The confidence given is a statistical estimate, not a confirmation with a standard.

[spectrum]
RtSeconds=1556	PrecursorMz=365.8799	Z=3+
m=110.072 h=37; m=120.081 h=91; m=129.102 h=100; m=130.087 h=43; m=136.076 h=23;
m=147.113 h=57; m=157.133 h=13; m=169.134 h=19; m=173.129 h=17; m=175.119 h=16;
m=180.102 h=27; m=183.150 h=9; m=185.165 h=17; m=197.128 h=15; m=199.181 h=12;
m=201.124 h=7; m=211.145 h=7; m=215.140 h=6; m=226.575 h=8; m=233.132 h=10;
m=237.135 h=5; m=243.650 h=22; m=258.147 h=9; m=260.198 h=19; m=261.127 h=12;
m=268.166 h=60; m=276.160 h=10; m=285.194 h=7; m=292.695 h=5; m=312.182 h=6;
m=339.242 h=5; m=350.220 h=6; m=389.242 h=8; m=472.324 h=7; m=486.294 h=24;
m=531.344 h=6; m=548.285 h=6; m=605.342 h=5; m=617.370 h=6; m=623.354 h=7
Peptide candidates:
1. LM(+15.99)LVHPLEK (firm)
Modified residues: oxidation on M2 | Share of listed intensity explained: 48% | Cleavages seen: 6 of 8 | Measured neutral mass: 1094.618 Da
Assignments: y1 +K at 147.113, y2 +E at 276.160, y3 +L at 389.242, y4 +P at 486.294, y4(2+) at 243.650, y5 +H at 623.354, y5(2+) at 312.182, b2 +LM(+15.99) at 261.127, y1-H2O at 129.102, y1-NH3 at 130.087, y2-H2O at 258.147, y5-H2O at 605.342, b2-CH4SO at 197.128, a2 at 233.132, int. LVH at 350.220, immonium H at 110.072

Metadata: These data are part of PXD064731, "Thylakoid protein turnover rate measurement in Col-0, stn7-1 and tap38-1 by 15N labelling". Sampled organism(s): Arabidopsis thaliana. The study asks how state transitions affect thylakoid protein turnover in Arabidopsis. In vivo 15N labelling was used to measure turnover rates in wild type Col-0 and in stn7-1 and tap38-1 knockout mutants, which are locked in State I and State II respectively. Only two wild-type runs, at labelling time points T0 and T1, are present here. The sample: strain: Col-0; genotype: wild type; treatment: 15N metabolic labelling. Protease used: trypsin. Acquisition details: instrument Orbitrap Exploris 240, fragmentation HCD.